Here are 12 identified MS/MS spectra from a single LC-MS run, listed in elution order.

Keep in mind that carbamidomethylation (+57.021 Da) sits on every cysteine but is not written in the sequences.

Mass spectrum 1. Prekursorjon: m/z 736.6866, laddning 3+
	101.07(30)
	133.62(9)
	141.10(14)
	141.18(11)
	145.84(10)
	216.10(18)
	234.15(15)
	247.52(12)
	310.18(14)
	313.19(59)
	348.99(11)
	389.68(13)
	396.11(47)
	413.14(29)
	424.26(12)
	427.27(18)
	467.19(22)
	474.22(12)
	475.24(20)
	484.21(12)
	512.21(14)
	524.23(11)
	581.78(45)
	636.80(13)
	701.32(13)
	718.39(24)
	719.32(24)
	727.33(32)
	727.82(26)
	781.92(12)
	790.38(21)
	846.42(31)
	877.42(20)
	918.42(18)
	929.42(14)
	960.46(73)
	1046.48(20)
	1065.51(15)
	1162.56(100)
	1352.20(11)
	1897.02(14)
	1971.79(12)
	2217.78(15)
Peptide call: M(+15.99)KEQVASQQPSTSAQEEVSK (prob. 0.90)
Marked peaks:
y2 234.15
y8 877.42
y10 1065.51
y11 1162.56
y11²⁺ 581.78
b7 790.38
b8 918.42
b9 1046.48
y9-H2O 960.46
y12-H2O²⁺ 636.80
b13-NH3²⁺ 701.32
b17-H2O²⁺ 929.42
Imm-Q 101.07

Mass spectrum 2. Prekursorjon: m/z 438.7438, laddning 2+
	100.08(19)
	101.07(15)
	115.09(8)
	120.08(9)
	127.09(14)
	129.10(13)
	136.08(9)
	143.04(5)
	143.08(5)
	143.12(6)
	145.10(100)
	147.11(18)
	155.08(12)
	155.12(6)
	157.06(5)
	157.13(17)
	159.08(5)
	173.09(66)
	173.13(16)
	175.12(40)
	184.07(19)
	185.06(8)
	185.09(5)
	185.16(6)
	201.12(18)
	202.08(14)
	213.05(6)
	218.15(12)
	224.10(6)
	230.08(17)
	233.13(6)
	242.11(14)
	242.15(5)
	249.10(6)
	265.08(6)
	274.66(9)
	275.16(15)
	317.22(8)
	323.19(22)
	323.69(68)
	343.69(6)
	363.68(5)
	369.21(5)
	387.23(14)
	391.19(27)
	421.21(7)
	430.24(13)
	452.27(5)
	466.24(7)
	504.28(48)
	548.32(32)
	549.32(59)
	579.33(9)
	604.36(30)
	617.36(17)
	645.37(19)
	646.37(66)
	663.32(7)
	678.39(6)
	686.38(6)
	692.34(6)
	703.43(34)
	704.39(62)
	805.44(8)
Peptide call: ATSLLTDR (prob. 0.99)
Marked peaks:
y1 175.12
y3 391.19
y4 504.28
y5 617.36
y6 704.39
y7 805.44
b2 173.09
y6-H2O 686.38
y6-H2O²⁺ 343.69
b2-H2O 155.08
b3-H2O 242.11
a2 145.10

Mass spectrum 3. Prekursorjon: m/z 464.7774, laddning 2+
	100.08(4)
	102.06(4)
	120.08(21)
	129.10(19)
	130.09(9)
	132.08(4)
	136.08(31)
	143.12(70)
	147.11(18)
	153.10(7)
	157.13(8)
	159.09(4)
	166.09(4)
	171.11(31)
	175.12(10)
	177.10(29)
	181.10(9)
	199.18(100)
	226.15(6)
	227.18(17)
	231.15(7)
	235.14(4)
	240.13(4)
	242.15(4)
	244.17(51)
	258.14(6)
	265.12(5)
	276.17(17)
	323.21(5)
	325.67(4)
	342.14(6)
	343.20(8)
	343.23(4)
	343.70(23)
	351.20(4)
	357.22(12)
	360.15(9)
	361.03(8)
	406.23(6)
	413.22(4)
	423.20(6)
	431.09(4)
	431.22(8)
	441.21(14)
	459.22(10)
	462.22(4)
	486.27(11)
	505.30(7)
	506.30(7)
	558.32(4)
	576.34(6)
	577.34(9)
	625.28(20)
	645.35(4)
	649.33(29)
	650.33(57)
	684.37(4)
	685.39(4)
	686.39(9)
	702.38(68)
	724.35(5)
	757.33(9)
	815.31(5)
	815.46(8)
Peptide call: LIGSGSAVPK (prob. 0.99)
Marked peaks:
y1 147.11
y2 244.17
y3 343.23
y6 558.32
y7 645.35
y8 702.38
y9 815.46
b2 227.18
b8 685.39
y1-H2O 129.10
y1-NH3 130.09
y2-H2O 226.15
y5-H2O²⁺ 242.15
y8-H2O 684.37
a2 199.18
int IGS-H2O 240.13
int IGS 258.14

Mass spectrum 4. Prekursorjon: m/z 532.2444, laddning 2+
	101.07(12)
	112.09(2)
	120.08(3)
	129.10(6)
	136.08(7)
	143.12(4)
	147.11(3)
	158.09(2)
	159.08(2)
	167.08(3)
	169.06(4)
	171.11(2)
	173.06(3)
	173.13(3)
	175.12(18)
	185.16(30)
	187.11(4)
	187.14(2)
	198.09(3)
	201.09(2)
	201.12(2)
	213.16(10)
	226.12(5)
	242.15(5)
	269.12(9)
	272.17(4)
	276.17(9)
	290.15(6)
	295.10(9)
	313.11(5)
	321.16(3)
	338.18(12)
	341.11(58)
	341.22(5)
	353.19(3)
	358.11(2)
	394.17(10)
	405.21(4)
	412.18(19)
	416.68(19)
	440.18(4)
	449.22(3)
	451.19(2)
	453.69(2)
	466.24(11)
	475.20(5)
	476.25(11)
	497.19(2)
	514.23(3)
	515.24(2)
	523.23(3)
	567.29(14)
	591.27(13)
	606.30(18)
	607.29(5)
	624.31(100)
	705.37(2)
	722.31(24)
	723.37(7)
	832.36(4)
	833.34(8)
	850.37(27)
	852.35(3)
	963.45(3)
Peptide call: (-17.03)-QGGDVGTQYR (prob. 0.99)
Marked peaks:
y1 175.12
y2 338.18
y3 466.24
y4 567.29
y5 624.31
y6 723.37
b2 169.06
b4 341.11
b5 440.18
b6 497.19
y1-NH3 158.09
y2-NH3 321.16
y3-NH3 449.22
y5-H2O 606.30
y5-NH3 607.29
y6-H2O 705.37
y6-H2O²⁺ 353.19
a3 198.09
a4 313.11
a5 412.18
p-H2O²⁺ 523.23
int GT 159.08
int GD 173.06
Imm-Q 101.07
Imm-R-NH3 112.09
Imm-Y 136.08
Further peaks fit a co-eluting peptide: VLQMDAETR, 2+, precursor 531.77. Ions: b2 213.16, y2 276.17, b3 341.22, y3 405.21, y4 476.25, y5 591.27, y6 722.31, y7 850.37, y8 963.45

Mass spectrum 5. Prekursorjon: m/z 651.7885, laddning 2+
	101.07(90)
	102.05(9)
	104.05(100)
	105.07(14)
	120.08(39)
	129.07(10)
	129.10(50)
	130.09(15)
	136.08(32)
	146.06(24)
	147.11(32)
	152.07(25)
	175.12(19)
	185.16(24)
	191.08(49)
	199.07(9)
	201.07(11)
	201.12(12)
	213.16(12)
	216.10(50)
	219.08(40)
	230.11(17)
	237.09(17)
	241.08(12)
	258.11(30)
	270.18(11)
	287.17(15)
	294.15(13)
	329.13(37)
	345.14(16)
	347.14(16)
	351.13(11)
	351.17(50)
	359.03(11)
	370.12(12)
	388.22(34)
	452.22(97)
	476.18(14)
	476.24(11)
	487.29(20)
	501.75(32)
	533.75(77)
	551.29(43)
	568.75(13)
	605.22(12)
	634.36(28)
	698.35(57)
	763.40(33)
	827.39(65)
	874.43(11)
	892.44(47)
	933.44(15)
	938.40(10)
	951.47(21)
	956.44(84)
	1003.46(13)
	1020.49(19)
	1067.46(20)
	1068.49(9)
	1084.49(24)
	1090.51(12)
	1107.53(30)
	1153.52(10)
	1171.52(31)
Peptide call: MSQEEFVTGM(+15.99)K (prob. 0.99)
Marked peaks:
y1 147.11
y2 294.15
y3 351.17
y4 452.22
y5 551.29
y6 698.35
y7 827.39
y8 956.44
y9 1084.49
y10 1171.52
b2 219.08
b3 347.14
b4 476.18
b5 605.22
y1-H2O 129.10
y1-NH3 130.09
y3-CH4SO 287.17
y4-CH4SO 388.22
y5-CH4SO 487.29
y8-CH4SO 892.44
y9-CH4SO 1020.49
y9-NH3 1067.46
y9-H2O²⁺ 533.75
y10-CH4SO 1107.53
y10-H2O 1153.52
b2-H2O 201.07
b3-H2O 329.13
a2 191.08
int VT 201.12
int SQ 216.10
int QE-CO 230.11
int QE 258.11
int SQE 345.14
Imm-Q 101.07
Imm-E 102.05
Imm-M 104.05
Imm-F 120.08

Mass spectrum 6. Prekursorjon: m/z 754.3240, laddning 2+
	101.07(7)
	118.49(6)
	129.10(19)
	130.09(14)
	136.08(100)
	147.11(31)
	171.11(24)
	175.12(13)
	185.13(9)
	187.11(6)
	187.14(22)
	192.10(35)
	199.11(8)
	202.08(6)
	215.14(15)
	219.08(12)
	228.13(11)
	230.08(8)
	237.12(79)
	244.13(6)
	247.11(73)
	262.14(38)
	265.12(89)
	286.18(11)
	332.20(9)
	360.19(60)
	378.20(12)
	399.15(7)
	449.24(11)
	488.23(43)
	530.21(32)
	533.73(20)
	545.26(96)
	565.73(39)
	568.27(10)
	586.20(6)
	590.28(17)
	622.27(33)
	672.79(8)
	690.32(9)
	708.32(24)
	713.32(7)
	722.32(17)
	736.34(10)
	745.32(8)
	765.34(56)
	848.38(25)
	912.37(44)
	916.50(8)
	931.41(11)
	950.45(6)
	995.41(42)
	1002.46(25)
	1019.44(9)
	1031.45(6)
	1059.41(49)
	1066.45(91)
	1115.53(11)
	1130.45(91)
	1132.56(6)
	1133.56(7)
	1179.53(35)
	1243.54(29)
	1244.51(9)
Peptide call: YTIAM(+15.99)M(+15.99)GYGPEDK (prob. 0.99)
Marked peaks:
y1 147.11
y2 262.14
y4 488.23
y5 545.26
y6 708.32
y7 765.34
y8 912.37
y9 1059.41
y9²⁺ 530.21
y10 1130.45
y10²⁺ 565.73
y11 1243.54
y11²⁺ 622.27
y12²⁺ 672.79
b2 265.12
b3 378.20
b4 449.24
y1-H2O 129.10
y1-NH3 130.09
y2-H2O 244.13
y8-CH4SO 848.38
y9-CH4SO 995.41
y10-CH4SO 1066.45
y10-CH4SO²⁺ 533.73
y11-CH4SO 1179.53
b2-H2O 247.11
b3-H2O 360.19
a2 237.12
p-CH4SO²⁺ 722.32
p-H2O²⁺ 745.32
int IA 185.13
int TI-CO 187.14
int TI 215.14
int AM(+15.99) 219.08
int TIA 286.18
int GPED 399.15
Imm-Y 136.08

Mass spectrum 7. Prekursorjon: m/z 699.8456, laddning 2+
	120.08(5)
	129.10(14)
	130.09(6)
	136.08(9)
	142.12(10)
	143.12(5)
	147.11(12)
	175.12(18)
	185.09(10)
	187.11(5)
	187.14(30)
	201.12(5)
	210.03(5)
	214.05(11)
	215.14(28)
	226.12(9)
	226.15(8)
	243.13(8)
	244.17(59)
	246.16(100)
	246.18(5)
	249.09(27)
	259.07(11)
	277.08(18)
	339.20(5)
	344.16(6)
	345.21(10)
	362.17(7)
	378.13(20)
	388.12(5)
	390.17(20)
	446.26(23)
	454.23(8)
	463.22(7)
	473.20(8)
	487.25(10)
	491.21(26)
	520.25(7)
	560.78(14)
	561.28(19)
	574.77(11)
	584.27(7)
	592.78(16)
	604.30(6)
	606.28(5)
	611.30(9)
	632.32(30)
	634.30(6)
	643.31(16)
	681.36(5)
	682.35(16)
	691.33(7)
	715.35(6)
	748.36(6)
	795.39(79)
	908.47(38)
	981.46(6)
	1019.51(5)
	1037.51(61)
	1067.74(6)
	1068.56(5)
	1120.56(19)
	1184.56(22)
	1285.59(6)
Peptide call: ITM(+15.99)ELYADTTPK (prob. 0.99)
Marked peaks:
y1 147.11
y2 244.17
y3 345.21
y4 446.26
y5 561.28
y6 632.32
y7 795.39
y8 908.47
y9 1037.51
y10 1184.56
y10²⁺ 592.78
y11 1285.59
y11²⁺ 643.31
b2 215.14
b3 362.17
b4 491.21
b5 604.30
y1-H2O 129.10
y1-NH3 130.09
y2-H2O 226.15
y9-H2O 1019.51
y10-CH4SO 1120.56
y10-CH4SO²⁺ 560.78
y10-NH3²⁺ 584.27
y11-CH4SO²⁺ 611.30
y11-H2O²⁺ 634.30
b3-H2O 344.16
b4-H2O 473.20
a2 187.14
a4 463.22
p-NH3²⁺ 691.33
int EL 243.13
int TM(+15.99) 249.09
int M(+15.99)E-H2O 259.07
int M(+15.99)E 277.08
int TM(+15.99)E 378.13
int M(+15.99)EL 390.17
Imm-Y 136.08

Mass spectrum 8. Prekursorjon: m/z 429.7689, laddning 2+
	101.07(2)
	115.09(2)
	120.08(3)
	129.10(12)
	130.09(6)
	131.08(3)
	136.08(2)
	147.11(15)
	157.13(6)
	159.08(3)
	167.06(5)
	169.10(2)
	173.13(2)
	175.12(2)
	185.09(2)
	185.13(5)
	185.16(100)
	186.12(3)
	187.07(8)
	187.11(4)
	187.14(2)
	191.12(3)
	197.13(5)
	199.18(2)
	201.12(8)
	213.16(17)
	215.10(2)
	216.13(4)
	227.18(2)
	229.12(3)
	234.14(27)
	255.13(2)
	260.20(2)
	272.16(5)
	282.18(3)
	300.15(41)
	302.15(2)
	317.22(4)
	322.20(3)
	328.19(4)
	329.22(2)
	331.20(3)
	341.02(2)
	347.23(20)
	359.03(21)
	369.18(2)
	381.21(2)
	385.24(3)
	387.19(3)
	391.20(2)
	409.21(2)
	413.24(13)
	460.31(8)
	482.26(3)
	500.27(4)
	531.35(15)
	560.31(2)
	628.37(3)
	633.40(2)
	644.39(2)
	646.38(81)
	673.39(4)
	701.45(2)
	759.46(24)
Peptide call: VIDALLSK (prob. 0.99)
Marked peaks:
y1 147.11
y2 234.14
y3 347.23
y4 460.31
y5 531.35
y6 646.38
y7 759.46
b2 213.16
b3 328.19
y1-H2O 129.10
y1-NH3 130.09
y2-H2O 216.13
y3-H2O 329.22
y6-H2O 628.37
b4-H2O 381.21
a2 185.16
int AL-CO 157.13
int DA-CO 159.08
int LS-CO 173.13
int AL 185.13
int DA 187.07
int LL-CO 199.18
int LS 201.12
int LL 227.18
int ID 229.12
int IDA 300.15
int ALLS 385.24
int IDAL 413.24

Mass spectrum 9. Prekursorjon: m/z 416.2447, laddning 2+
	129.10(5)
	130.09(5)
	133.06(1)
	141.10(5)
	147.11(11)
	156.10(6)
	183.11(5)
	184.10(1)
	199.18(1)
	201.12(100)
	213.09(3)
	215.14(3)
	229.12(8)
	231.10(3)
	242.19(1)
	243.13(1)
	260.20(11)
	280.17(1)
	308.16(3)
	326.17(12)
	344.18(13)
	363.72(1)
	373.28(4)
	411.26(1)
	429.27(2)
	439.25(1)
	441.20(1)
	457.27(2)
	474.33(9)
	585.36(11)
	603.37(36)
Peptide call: DIETLIK (prob. 0.99)
Marked peaks:
y1 147.11
y2 260.20
y3 373.28
y4 474.33
y5 603.37
b2 229.12
y1-H2O 129.10
y1-NH3 130.09
y2-H2O 242.19
y5-H2O 585.36
b4-H2O 441.20
a2 201.12
int ET-H2O 213.09
int TL 215.14
int ET 231.10
int IE 243.13
int IET-H2O 326.17
int IET 344.18
int IETL 457.27

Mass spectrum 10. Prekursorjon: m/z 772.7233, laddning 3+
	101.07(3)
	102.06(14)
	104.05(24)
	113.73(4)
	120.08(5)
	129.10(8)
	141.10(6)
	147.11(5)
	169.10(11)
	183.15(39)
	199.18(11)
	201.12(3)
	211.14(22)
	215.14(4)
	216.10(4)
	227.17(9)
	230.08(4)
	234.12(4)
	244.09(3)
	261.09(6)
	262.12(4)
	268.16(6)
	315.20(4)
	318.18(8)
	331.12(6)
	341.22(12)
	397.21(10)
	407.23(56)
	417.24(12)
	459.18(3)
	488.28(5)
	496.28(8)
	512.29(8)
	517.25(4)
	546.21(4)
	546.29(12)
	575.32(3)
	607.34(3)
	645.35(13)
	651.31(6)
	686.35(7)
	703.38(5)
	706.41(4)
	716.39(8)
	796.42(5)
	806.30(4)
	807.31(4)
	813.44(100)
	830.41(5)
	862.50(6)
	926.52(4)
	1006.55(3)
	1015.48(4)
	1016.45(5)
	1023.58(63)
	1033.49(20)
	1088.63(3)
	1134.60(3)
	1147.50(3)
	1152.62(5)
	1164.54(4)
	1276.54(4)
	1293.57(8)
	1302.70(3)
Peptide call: LLNFSGATNDMEPLPAVEVGNK (prob. 0.99)
Marked peaks:
y1 147.11
y3 318.18
y4 417.24
y5 546.29
y6 645.35
y7 716.39
y8 813.44
y8²⁺ 407.23
y9 926.52
y10 1023.58
y10²⁺ 512.29
y11 1152.62
b2 227.17
b3 341.22
b4 488.28
b5 575.32
b7 703.38
b10 1033.49
b11 1164.54
b12 1293.57
y1-H2O 129.10
y8-NH3 796.42
y10-NH3 1006.55
b7-NH3 686.35
b10-H2O 1015.48
b11-NH3 1147.50
b12-NH3 1276.54
a2 199.18
int PA-CO 141.10
int PA 169.10
int PL-CO 183.15
int PL 211.14
int TN 216.10
int ND 230.08
int NF-CO 234.12
int ME 261.09
int NF 262.12
int PAV 268.16
int TND 331.12
int PAVE 397.21
int PAVEV 496.28
int PLPAVE 607.34
Imm-E 102.06
Imm-M 104.05
Imm-F 120.08

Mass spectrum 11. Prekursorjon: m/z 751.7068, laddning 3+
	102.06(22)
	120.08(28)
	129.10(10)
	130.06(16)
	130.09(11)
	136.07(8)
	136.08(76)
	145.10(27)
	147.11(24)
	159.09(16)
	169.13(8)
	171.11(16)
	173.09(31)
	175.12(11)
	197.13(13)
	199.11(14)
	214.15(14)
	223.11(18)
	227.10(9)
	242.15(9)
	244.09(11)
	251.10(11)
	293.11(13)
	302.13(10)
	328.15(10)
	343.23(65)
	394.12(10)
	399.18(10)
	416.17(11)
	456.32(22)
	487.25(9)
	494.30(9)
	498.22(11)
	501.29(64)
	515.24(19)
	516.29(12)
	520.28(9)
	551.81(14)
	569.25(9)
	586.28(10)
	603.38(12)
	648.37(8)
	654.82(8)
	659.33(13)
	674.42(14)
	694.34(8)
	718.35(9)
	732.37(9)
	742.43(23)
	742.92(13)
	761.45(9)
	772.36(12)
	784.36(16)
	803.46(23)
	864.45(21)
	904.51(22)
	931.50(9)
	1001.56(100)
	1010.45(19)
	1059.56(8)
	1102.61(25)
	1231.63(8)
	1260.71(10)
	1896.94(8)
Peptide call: TAENVAWSYETPTEAFLPVK (prob. 0.99)
Marked peaks:
y1 147.11
y3 343.23
y4 456.32
y5 603.38
y6 674.42
y7 803.46
y8 904.51
y9 1001.56
y9²⁺ 501.29
y10 1102.61
y10²⁺ 551.81
y18³⁺ 694.34
b2 173.09
b3 302.13
b4 416.17
b5 515.24
b6 586.28
b7 772.36
y1-H2O 129.10
y1-NH3 130.09
y13-H2O²⁺ 732.37
b5-NH3 498.22
b6-NH3 569.25
a2 145.10
a5 487.25
int PV-CO 169.13
int VA 171.11
int PV 197.13
int TP 199.11
int SY-CO 223.11
int EN 244.09
int SY 251.10
int YE 293.11
int ETP 328.15
int PTEA 399.18
int PTEAFL 659.33
Imm-E 102.06
Imm-F 120.08
Imm-Y 136.08
Imm-W 159.09

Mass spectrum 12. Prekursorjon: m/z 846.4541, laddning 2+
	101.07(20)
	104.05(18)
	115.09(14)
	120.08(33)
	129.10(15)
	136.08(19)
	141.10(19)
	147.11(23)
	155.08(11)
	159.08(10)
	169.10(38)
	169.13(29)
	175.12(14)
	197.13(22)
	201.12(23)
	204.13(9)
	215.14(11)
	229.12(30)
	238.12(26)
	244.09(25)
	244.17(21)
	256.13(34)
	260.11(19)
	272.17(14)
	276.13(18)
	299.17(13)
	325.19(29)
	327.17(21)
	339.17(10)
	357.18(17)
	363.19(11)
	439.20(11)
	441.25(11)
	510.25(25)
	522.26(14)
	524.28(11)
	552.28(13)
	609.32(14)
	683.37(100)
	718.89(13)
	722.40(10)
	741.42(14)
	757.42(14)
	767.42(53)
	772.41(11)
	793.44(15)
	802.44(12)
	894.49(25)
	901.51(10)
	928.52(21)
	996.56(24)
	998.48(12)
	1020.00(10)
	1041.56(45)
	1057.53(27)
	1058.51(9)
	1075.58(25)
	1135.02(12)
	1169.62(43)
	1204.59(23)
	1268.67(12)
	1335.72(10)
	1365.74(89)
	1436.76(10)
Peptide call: ASPAPVQFTALVFTDK (prob. 0.99)
Marked peaks:
y1 147.11
y3 363.19
y4 510.25
y5 609.32
y6 722.40
y7 793.44
y8 894.49
y9 1041.56
y10 1169.62
y11 1268.67
y12 1365.74
y12²⁺ 683.37
y13 1436.76
y13²⁺ 718.89
y14²⁺ 767.42
b2 159.08
b3 256.13
b4 327.17
y1-H2O 129.10
b3-H2O 238.12
a4 299.17
int PA-CO 141.10
int PA 169.10
int PV-CO 169.13
int PV 197.13
int QF 276.13
int PVQ 325.19
Imm-Q 101.07
Imm-F 120.08

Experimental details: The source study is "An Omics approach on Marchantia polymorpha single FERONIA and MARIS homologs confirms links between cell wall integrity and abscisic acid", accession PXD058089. Sample origin: Marchantia polymorpha. The sample: run type: fraction series; material: thallus with rhizoids; pooled conditions: Tak-1, Tak-2, Mpfer-1, Mpmri-1; extract: strong cation exchange fractionation; fraction: SCX fraction 5. The protein sample was treated with trypsin for digestion. Measured on Q Exactive Plus (HCD).